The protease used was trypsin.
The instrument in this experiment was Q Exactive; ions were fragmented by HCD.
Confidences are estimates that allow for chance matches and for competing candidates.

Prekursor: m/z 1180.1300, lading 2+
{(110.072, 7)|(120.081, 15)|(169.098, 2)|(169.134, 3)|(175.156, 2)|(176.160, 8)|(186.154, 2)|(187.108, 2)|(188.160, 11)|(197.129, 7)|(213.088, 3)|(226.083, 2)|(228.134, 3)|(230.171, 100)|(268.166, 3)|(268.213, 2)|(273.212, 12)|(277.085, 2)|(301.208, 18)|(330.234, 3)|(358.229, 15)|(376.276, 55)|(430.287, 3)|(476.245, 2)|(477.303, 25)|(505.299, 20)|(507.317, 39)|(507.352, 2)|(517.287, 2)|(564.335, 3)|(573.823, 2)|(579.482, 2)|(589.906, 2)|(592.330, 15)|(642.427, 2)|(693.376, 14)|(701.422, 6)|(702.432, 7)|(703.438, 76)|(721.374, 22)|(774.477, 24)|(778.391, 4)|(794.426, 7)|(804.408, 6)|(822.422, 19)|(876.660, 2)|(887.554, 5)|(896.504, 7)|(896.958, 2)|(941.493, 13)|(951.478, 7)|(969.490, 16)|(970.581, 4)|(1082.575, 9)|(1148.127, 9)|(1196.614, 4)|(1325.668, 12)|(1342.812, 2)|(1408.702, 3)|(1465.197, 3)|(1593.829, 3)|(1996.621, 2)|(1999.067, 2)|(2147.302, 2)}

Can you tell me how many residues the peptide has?
The peptide has 17 residues.

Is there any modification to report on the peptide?
Yes, this peptide has a TMT 6/10/11-plex tag on the N-terminus, oxidation on M11 and a TMT 6/10/11-plex tag on K17.

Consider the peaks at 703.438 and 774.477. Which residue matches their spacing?
They sit 71.039 apart, and that matches alanine (A) (residue mass 71.037).

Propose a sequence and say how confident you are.
[TMT6plex]-AGFSETFLNEM[Oxidation]IAPVMK[TMT6plex] 99%

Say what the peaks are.
376.28 y1
507.32 y2
703.44 y4
774.48 y5
887.55 y6
301.21 b1
358.23 b2
505.30 b3
592.33 b4
721.37 b5
822.42 b6
969.49 b7
1082.58 b8
1196.61 b9
1325.67 b10
804.41 b6-H2O
951.48 b7-H2O
1408.70 b11-CH4SO
273.21 a1
330.23 a2
477.30 a3
564.34 a4
693.38 a5
794.43 a6
941.49 a7
1148.13 precursor-CH4SO²⁺
169.10 internal AP
169.13 internal PV-CO
197.13 internal PV
228.13 internal LN
268.17 internal APV
277.09 internal EM[Oxidation]
120.08 imm(F)
230.17 cleaved tag

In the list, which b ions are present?
b1, b2, b3, b4, b5, b6, b7, b8, b9 and b10.

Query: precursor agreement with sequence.
The error is +3.6 ppm relative to the theoretical m/z of 1180.1257.

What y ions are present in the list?
y1, y2, y4, y5 and y6.